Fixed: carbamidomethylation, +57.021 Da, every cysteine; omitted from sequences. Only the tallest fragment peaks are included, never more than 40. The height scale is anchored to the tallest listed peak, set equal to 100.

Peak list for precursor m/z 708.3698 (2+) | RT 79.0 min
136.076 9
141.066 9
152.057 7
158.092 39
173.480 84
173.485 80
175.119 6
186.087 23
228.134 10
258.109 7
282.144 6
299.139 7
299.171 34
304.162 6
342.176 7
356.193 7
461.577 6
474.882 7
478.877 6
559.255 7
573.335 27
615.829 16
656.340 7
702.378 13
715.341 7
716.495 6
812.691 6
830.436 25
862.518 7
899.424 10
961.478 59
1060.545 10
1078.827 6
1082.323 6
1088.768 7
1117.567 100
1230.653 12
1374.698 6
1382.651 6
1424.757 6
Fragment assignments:
- y10, 1117.567
- y8, 961.478
- a2, 158.092
- b3, 299.171
- y5, 573.335
- y7, 830.436
- b2, 186.087
- y11 2+, 615.829
- y6, 702.378
- y11, 1230.653
- y9, 1060.545
- int(QE), 258.109
- b4, 356.193
- y2, 304.162
- b3-NH3, 282.144
- y1, 175.119
Best candidate: NAIGVMQEGLVER [99%]
PTMs: none
Elemental formula: C59H102N18O20S
Calculated mass: 1414.7238 Da
Backbone bonds with an ion: 9 of 12
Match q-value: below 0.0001
Residues whose order the peaks leave open: N1-A2, G9-V11

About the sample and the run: Derived from Chlamydomonas reinhardtii. Experimental condition: material: soluble secretome of mating gametes; extract: SDS-PAGE gel slice, tryptic digest. The peptides come from proteins digested with trypsin. Mass spectrometer: Orbitrap Fusion. Fragmentation method: HCD.